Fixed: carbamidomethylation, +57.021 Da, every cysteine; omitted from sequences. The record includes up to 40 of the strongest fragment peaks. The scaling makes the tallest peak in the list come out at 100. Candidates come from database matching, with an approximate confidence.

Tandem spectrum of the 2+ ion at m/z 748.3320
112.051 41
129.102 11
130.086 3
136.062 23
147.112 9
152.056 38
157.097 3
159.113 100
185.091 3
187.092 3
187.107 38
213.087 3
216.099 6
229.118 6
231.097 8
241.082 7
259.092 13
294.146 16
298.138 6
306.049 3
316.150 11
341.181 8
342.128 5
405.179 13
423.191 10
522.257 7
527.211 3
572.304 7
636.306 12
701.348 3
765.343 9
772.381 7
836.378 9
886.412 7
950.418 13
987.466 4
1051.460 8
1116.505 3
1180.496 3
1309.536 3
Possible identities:
#1 SVEETNAENVEM(ox)K [almost certain, 99%]
PTMs: oxidation on M12; Chemical formula: C59H98N16O27S; Intensity explained: 71%; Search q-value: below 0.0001; Protein match: Ammonium transporter (PANT1444_LOCUS16643, A0A7S0F352); Location: 32-44; Protein's organism: Phaeocystis antarctica; Observed mass: 1494.649 Da; Residues the ladder does not order: S1-V2
Explained peaks:
129.10: y1-H2O
130.09: y1-NH3
147.11: y1
159.11: a2
187.11: b2
213.09: int. ET-H2O
216.10: int. TN
229.12: int. VE
231.10: int. ET
241.08: int. EE-H2O
259.09: int. EE
294.15: y2
298.14: b3-H2O
316.15: b3
405.18: y3-H2O
423.19: y3
522.26: y4
572.30: y5-CH4SO
636.31: y5
701.35: y6-CH4SO
765.34: y6
772.38: y7-CH4SO
836.38: y7
950.42: y8
987.47: y9-CH4SO
1051.46: y9
1180.50: y10
1309.54: y11

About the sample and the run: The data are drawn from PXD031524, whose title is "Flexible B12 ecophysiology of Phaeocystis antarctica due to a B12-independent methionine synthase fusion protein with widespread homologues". organism=Phaeocystis antarctica. The study examines how the Antarctic haptophyte Phaeocystis antarctica responds to a matrix of iron and vitamin B12 conditions, testing whether it requires B12. Cultures were analysed by label-free shotgun proteomics with proteogenomics, which detected a B12-independent methionine synthase fusion protein (MetE-fusion). Tryptic digests of culture proteins; trap and C18 reverse-phase nano-LC (140 min gradient) on a Q Exactive Orbitrap, data-dependent top-10 MS2, label-free. Enzymatic digestion was performed using trypsin. Instrument = Q Exactive.